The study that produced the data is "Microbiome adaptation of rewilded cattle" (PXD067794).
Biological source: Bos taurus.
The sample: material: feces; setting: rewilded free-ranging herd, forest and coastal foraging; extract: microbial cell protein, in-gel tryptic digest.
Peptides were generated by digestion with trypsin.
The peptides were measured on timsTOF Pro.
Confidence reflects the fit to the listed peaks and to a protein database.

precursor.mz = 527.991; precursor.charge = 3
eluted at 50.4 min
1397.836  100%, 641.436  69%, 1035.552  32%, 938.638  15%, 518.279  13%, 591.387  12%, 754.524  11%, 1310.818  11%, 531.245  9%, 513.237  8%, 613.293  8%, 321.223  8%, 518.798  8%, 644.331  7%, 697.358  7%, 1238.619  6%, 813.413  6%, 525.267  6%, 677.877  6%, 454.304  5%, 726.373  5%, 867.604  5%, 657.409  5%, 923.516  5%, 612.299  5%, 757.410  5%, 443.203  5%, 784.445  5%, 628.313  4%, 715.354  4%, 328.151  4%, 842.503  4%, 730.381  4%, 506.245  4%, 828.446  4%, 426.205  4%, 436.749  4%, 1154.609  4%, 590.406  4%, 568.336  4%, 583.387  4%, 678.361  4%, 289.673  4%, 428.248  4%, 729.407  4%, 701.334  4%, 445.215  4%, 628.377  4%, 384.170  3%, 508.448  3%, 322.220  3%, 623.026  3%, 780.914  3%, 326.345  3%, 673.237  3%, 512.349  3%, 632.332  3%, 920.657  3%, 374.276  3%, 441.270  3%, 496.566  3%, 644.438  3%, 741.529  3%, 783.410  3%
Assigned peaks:
- 374.276: y3
- 641.436: y6
- 321.223: y6++
- 754.524: y7
- 867.604: y8
- 938.638: y9
- 591.387: y12++
- 1310.818: y13
- 1397.836: y14
- 644.331: b7
- 715.354: b8
- 828.446: b9
- 697.358: b8-H2O
- 923.516: b10-H2O
Peptide matches:
1. AISESGVALIPGLVKK (almost certain)
Intensity explained: 51%; From protein: Carboxylic ester hydrolase (BREH1, F6RL89); Organism: Bos taurus